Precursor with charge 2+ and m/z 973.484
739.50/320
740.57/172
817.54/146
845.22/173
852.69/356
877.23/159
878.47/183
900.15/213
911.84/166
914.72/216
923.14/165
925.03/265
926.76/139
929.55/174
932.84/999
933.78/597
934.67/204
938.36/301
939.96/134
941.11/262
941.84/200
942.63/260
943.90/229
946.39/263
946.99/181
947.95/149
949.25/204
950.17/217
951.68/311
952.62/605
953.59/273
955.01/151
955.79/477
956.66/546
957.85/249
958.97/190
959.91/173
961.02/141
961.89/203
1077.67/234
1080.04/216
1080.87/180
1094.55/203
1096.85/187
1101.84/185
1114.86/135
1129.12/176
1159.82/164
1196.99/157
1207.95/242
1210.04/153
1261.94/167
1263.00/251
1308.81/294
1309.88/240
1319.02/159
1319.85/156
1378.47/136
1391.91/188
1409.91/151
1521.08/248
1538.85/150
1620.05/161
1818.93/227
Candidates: unassigned
Observed mass: 1944.953 Da

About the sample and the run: The material is from Selaginella moellendorffii. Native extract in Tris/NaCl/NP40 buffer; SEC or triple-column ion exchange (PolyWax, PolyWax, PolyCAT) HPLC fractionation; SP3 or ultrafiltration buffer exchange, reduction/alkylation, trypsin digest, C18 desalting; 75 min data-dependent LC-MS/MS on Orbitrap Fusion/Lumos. Sample details: run type: fraction series; material: green tissue; extract: native protein extract, size exclusion chromatography; fraction: SEC fraction 12. Proteolytic enzyme: trypsin. Acquisition was done on Orbitrap Fusion Lumos. Fragment tolerance: 0.5 m/z.